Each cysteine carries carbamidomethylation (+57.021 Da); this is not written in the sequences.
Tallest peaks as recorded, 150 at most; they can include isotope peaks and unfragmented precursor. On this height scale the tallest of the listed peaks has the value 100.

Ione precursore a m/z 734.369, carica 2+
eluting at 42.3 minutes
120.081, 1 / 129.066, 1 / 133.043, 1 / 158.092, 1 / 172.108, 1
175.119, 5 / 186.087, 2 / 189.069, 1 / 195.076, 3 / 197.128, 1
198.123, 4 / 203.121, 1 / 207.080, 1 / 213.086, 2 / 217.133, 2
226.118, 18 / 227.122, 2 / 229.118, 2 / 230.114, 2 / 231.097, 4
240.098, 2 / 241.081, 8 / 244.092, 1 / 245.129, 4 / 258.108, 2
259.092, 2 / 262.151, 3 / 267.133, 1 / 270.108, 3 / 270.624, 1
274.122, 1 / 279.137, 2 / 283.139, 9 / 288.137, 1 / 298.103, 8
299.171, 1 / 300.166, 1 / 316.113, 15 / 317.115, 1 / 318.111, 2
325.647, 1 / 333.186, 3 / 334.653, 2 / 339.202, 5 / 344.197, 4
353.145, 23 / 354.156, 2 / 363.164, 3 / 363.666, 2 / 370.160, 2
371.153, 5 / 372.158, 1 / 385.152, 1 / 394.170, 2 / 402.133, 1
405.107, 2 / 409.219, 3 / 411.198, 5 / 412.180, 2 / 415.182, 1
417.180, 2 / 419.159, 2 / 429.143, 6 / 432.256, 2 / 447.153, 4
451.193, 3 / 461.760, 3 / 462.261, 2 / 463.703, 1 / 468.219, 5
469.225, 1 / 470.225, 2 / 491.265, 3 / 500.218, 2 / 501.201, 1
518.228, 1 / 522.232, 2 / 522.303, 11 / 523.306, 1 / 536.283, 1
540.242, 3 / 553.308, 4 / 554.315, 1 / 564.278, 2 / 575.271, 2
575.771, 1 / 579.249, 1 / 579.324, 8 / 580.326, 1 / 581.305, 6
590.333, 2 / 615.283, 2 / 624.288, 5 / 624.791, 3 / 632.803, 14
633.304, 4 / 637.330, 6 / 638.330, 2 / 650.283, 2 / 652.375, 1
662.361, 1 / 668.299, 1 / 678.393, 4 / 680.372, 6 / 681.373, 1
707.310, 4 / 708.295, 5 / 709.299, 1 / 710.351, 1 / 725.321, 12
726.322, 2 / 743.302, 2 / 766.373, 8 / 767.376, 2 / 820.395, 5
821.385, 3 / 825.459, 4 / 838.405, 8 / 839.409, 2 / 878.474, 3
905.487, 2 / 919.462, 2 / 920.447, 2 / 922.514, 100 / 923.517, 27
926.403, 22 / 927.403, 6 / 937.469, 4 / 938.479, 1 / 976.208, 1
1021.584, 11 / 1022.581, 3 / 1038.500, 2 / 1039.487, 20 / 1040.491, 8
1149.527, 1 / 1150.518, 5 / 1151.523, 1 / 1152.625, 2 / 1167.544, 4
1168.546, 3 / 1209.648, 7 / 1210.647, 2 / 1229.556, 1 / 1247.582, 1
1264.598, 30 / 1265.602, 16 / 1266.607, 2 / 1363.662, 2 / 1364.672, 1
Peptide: EEGMVPFVFVGTR
Match probability: 0.99
Close rivals: none in contention
Mods: none
Elemental formula: C67H102N16O19S
Calculated monoisotopic mass: 1466.7228 Da
Intensity explained: 37%
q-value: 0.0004
Neutral mass: 1466.723 Da
Interpreted peaks: 120.081 imm F, 158.092 y1-NH3, 175.119 y1, 231.097 a2, 241.081 b2-H2O, 259.092 b2, 288.137 internal GMV, 298.103 b3-H2O, 316.113 b3, 317.115 b3 M+1, 318.111 internal EGM, 333.186 y3, 344.197 internal VPF, 417.180 internal EGMV, 419.159 a4, 429.143 b4-H2O, 432.256 y4, 447.153 b4, 461.760 y8++, 462.261 y8++ M+1, 491.265 internal PFVF, 579.324 y5, 580.326 y5 M+1, 590.333 internal PFVFV, 678.393 y6, 825.459 y7, 905.487 y8-NH3, 922.514 y8, 923.517 y8 M+1, 1021.584 y9, 1022.581 y9 M+1, 1152.625 y10, 1209.648 y11, 1210.647 y11 M+1
Further peaks fit a co-eluting peptide: QEPGQQGIVPQLCEDLFSR, 3+, precursor 734.36. Ions: 258.108 b2, 262.151 y2, 409.219 y3, 412.180 b4, 522.303 y4, 540.242 b5, 637.330 y5, 668.299 b6, 725.321 b7, 766.373 y6, 838.405 b8, 926.403 y7, 937.469 b9, 1039.487 y8, 1167.544 y9, 1264.598 y10, 1363.662 y11

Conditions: Digestion was done with trypsin. Measurements were performed with Orbitrap Fusion as the instrument.